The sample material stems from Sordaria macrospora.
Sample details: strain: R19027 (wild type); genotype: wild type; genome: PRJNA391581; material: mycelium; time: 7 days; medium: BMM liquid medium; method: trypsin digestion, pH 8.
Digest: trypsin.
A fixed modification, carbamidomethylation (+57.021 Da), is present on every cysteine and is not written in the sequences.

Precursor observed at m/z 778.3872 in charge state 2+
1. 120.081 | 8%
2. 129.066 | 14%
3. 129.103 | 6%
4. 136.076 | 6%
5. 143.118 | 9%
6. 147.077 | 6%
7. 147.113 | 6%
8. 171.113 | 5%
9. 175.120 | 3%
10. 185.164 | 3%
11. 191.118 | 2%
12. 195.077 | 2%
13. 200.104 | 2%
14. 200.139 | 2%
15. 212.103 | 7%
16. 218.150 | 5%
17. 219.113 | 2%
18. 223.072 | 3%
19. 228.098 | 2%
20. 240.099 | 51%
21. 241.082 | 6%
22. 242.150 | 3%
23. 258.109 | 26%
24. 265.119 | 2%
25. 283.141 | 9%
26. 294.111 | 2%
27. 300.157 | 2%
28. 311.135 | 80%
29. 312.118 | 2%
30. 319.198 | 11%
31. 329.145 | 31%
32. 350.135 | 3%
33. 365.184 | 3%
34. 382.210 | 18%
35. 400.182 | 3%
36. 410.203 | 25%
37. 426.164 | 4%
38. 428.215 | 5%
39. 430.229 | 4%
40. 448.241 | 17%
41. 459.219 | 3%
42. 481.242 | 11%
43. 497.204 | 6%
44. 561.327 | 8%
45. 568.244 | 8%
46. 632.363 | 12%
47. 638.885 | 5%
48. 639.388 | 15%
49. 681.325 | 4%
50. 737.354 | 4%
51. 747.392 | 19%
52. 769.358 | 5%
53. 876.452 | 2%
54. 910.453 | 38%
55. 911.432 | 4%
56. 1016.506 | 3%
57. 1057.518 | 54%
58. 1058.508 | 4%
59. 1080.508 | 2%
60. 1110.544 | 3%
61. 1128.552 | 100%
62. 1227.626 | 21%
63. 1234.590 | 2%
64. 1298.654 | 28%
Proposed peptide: EQAVAFYDAIETAK
Certainty: almost certain, 99%
Mods: none; Molecular formula: C70H106N16O24; Calculated monoisotopic mass: 1554.7566 Da; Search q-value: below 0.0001; Protein: cystathionine gamma-synthase (SMACR_08318, A0A8S8ZR56); Taxon: Sordaria macrospora; Order taken from the database: E1-Q2
Labelled peaks:
120.081	Imm-F
129.103	y1-H2O
136.076	Imm-Y
143.118	int AV-CO
147.113	y1
171.113	int AV
191.118	int AF-CO
200.104	int QA
200.139	y2-H2O
218.150	y2
219.113	int AF
240.099	b2-H2O
241.082	b2-NH3
242.150	int AVA
258.109	b2
300.157	int DAI
311.135	b3-H2O
312.118	b3-NH3
319.198	y3
329.145	b3
350.135	int YDA
410.203	b4-H2O
426.164	int FYD
428.215	b4
430.229	y4-H2O
448.241	y4
481.242	b5-H2O
497.204	int AFYD
561.327	y5
632.363	y6
747.392	y7
910.453	y8
1057.518	y9
1110.544	y10-H2O
1128.552	y10
1227.626	y11
1298.654	y12